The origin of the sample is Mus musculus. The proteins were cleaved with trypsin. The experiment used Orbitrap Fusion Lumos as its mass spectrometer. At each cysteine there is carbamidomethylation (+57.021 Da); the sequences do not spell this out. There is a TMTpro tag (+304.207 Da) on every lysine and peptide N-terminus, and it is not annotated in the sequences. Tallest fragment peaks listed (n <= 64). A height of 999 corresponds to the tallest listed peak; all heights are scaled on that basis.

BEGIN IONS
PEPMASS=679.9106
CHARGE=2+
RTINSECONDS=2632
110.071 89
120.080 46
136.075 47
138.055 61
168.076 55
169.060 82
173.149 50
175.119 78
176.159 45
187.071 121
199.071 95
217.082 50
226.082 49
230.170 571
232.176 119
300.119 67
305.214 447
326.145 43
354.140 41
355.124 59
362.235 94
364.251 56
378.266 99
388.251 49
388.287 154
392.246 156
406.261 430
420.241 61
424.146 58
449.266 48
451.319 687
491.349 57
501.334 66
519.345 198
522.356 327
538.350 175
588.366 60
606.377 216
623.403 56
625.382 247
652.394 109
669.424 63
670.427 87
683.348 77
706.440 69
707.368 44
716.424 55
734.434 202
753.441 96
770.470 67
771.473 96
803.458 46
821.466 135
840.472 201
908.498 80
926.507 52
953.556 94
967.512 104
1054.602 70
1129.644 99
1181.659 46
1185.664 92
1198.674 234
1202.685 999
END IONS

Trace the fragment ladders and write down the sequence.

In neutral form, the 2+ precursor at m/z 679.9106 has a mass of 1357.807 Da.

Here is the y series, read from the C-terminus and starting from water plus a proton (19.018):
y1 451.319: +432.301 = K(+304.21)
y2 538.350: +87.031 = S
y3 625.382: +87.032 = S
y4 753.441: +128.059 = Q
y5 840.472: +87.031 = S
y6 953.556: +113.084 = L/I
MH+ exceeds the last y ion by 405.26, corresponding to T with the terminal +304.21

b series (read from the N-terminus; start 1.007, a proton):
b1 406.261: +405.254 = T with the terminal +304.21
b2 519.345: +113.084 = L/I
b3 606.377: +87.032 = S
b4 734.434: +128.057 = Q
b5 821.466: +87.032 = S
b6 908.498: +87.032 = S
Remainder from the last b ion to MH+ minus water: 432.31 = K(+304.21)

Matched peptide: TLSQSSK. Calculated mass: 1357.806 Da. Telling L from I takes more than these masses.

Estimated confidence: 99%
Labelled peaks: 451.319 y1 | 305.214 cleaved tag | 406.261 b1 | 625.382 y3 | 606.377 b3 | 734.434 b4 | 840.472 y5 | 519.345 b2 | 538.350 y2 | 821.466 b5 | 378.266 a1 | 753.441 y4 | 953.556 y6 | 908.498 b6 | 706.440 a4 | 501.334 b2-18 | 588.366 b3-18 | 491.349 a2 | 716.424 b4-18 | 803.458 b5-18